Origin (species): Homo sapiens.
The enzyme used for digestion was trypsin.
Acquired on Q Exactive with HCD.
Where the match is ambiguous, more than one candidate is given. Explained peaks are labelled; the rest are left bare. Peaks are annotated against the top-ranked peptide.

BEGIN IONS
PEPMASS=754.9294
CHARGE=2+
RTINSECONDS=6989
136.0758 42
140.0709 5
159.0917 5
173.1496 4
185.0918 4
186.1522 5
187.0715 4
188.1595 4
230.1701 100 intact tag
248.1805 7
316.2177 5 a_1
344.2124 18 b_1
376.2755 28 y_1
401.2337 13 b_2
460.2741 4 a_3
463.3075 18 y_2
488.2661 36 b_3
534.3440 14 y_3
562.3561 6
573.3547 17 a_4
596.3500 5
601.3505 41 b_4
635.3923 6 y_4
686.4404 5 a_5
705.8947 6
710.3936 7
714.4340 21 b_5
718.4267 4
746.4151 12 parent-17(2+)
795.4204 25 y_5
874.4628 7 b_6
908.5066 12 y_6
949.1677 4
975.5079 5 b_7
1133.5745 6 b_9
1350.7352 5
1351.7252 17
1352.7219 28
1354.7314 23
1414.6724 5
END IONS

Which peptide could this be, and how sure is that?
1) [+229.1629]-NGSLIC[+57.0215]TASK[+229.1629]: very strong, 99%

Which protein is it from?
Coronin-1C (CORO1C, Q9ULV4), residues 185 to 194.

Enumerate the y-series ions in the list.
y1, y2, y3, y4, y5 and y6.

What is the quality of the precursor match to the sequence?
From the calculated m/z, 754.9290, an error of +0.6 ppm follows.

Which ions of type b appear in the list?
b1, b2, b3, b4, b5, b6, b7 and b9.